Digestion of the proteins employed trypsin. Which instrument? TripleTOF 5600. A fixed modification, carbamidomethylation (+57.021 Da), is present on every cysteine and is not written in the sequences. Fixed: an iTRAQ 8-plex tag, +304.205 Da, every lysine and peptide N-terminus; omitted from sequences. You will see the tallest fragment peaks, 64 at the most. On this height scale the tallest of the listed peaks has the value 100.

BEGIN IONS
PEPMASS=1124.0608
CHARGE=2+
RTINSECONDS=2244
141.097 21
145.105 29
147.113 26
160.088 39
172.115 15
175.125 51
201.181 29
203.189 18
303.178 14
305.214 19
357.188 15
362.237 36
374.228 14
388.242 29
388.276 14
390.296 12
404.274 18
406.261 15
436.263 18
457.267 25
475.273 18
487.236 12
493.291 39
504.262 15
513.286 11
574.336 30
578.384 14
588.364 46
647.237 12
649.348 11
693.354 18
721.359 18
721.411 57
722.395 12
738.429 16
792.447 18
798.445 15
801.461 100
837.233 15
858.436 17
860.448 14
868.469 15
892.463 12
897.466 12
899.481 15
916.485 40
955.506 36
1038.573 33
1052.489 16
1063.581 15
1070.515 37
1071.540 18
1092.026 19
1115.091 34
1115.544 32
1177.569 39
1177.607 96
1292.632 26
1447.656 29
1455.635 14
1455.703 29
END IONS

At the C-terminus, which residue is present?
R (arginine).

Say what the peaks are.
y2 (303.178), whole tag (305.214), y3-17 (357.188), b1 (406.261), b2-18 (475.273), b2 (493.291), y5 (574.336), a3 (578.384), b3-18 (588.364), b4 (721.411), b5 (792.447), y7 (801.461), y8 (916.485), b6 (955.506), b7 (1070.515), parent-17(2+) (1115.544), y10 (1177.607), y11 (1292.632), y12 (1455.703)

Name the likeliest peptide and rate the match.
TSIDAYDNFDNISLAQR [0.99]

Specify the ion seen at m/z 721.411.
m/z 721.411 = b4; the first 4 residues (TSID), charge 1+.